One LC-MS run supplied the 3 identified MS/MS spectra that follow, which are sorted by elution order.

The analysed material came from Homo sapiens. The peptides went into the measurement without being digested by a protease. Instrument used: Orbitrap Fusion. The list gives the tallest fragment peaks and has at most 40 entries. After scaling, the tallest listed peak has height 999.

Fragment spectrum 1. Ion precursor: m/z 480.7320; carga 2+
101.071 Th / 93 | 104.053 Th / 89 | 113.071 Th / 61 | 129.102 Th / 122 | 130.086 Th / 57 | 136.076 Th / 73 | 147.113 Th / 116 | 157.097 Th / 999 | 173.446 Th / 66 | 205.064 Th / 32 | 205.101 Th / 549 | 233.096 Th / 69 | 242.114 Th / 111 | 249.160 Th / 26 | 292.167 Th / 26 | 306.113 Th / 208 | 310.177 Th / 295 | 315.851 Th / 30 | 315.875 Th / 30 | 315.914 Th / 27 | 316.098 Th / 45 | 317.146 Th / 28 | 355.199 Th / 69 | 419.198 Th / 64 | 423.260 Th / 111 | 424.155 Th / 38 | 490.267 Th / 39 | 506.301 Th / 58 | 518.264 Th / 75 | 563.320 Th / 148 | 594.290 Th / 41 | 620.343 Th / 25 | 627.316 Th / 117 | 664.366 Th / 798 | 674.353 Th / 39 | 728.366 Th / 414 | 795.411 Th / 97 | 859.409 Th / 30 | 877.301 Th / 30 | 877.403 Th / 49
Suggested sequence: TMTGM[Oxidation]LYK (confidence 98%)
Modifications: oxidation on M5
Molecular formula: C41H69N9O13S2
Bonds covered: 6 of 7
Neutral mass: 959.449 Da
Peaks accounted for: 104.05 is immonium M; 129.10 is y1-H2O+; 130.09 is y1-NH3+; 136.08 is immonium Y; 147.11 is y1+; 205.10 is a2+; 233.10 is b2+; 292.17 is y2-H2O+; 306.11 is int(TGM[Oxidation]); 310.18 is y2+; 419.20 is int(TGM[Oxidation]L); 423.26 is y3+; 506.30 is y4-CH4SO+; 563.32 is y5-CH4SO+; 627.32 is y5+; 664.37 is y6-CH4SO+; 728.37 is y6+; 795.41 is y7-CH4SO+; 859.41 is y7+

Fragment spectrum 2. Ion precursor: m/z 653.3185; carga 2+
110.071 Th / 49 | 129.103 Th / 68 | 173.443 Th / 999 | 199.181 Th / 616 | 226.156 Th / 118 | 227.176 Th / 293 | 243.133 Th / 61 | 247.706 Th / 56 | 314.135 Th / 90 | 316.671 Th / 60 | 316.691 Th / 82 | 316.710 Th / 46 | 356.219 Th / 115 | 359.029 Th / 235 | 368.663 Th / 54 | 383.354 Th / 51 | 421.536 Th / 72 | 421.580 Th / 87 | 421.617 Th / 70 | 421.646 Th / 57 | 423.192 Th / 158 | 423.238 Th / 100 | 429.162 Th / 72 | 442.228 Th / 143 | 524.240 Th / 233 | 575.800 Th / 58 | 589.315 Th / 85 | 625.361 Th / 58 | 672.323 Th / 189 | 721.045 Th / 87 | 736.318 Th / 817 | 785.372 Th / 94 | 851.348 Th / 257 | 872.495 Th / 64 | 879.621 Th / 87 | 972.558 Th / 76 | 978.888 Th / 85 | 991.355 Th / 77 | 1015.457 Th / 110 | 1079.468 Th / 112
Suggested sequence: IIEVDPDTKEM[Oxidation] (confidence 95%)
Modifications: oxidation on M11
Molecular formula: C55H92N12O22S
Bonds covered: 6 of 10
Protein match: Small ribosomal subunit protein eS17 (RPS17, P08708)
Neutral mass: 1304.622 Da
Peaks accounted for: 199.18 is a2+; 227.18 is b2+; 243.13 is int(IE); 314.14 is int(PDT); 356.22 is b3+; 368.66 is y6++; 423.19 is y3+; 429.16 is int(DPDT); 442.23 is int(PDTK); 524.24 is y4+; 672.32 is y6-CH4SO+; 736.32 is y6+; 851.35 is y7+; 1015.46 is y9-CH4SO+; 1079.47 is y9+

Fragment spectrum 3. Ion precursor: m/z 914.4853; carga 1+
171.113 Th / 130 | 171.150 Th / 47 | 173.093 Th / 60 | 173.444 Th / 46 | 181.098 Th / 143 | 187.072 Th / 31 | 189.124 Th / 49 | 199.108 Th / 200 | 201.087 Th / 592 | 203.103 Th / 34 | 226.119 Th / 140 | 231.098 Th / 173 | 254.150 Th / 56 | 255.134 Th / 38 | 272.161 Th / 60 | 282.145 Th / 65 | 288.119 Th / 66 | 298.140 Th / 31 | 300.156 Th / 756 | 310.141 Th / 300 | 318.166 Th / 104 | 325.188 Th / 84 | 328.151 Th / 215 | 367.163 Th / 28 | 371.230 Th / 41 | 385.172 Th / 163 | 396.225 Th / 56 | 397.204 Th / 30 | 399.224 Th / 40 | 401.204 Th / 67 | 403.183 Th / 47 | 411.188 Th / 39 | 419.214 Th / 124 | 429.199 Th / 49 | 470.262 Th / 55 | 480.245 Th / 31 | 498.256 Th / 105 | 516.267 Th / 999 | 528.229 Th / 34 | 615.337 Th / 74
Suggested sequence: AEVVPTEGL (confidence 98%)
Modifications: none
Molecular formula: C40H67N9O15
Bonds covered: 6 of 8
Protein match: Consortin (CNST, Q6PJW8)
Neutral mass: 913.478 Da
Peaks accounted for: 171.11 is y2-H2O+; 173.09 is a2+; 181.10 is int(PT-H2O); 187.07 is int(EG); 189.12 is y2+; 199.11 is int(PT); 201.09 is b2+; 203.10 is int(TE-CO); 231.10 is int(TE); 272.16 is a3+; 288.12 is int(TEG); 300.16 is b3+; 310.14 is int(PTE-H2O); 318.17 is y3+; 328.15 is int(PTE); 371.23 is a4+; 385.17 is int(PTEG); 399.22 is b4+; 401.20 is y4-H2O+; 419.21 is y4+; 498.26 is y5-H2O+; 516.27 is y5+; 615.34 is y6+